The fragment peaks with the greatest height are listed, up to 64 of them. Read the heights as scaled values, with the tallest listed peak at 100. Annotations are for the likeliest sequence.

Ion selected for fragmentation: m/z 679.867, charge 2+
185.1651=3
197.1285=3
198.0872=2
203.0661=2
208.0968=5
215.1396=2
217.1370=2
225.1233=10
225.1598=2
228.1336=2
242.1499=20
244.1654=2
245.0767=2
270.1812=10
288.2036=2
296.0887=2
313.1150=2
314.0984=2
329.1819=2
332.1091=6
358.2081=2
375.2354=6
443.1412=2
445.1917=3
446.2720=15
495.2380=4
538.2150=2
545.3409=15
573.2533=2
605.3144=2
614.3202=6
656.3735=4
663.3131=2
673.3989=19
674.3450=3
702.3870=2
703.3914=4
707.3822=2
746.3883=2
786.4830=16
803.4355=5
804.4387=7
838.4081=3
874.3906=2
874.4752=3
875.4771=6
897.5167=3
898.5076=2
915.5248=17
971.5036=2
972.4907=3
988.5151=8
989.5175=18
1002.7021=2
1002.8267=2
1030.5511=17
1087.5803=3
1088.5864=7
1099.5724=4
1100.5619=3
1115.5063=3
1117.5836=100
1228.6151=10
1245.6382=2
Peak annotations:
288.2036: y2 +IR
375.2354: y3 +S
446.2720: y4 +A
545.3409: y5 +V
673.3989: y6 +Q
786.4830: y7 +L
915.5248: y8 +E
1030.5511: y9 +D
1117.5836: y10 +S
1245.6382: y11 +Q
242.1499: b2 +LQ
329.1819: b3 +S
573.2533: b5 +DE
358.2081: y3-NH3
656.3735: y6-NH3
897.5167: y8-H2O
898.5076: y8-NH3
1099.5724: y10-H2O
1100.5619: y10-NH3
1228.6151: y11-NH3
614.3202: y11-H2O²⁺
225.1233: b2-NH3
203.0661: int(SD)
228.1336: int(QV)
245.0767: int(DE)
314.0984: int(SDE-H2O)
332.1091: int(SDE)
445.1917: int(SDEL)
Proposed peptides:
1. LQSDELQVASIR (confident)
Mods: none
Chemical formula: C57H99N17O21
Monoisotopic mass: 1357.7201 Da
Backbone bonds with an ion: 10 of 11
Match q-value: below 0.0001
Protein's organism: Chlorobaculum tepidum
Precursor neutral mass: 1357.719 Da
Likely interfering peptide: GVLVNATSNNVIR (2+), giving b3 270.1812, y6 702.3870, y7 803.4355, y8 874.4752, y9 988.5151, y10 1087.5803

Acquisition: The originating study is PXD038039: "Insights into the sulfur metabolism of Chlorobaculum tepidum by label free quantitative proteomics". The specimen is from Chlorobaculum tepidum TLS. Sample details: material: whole cell lysate; time: 40 hours post incubation. For digestion, trypsin was used. Method used for fragmentation: HCD.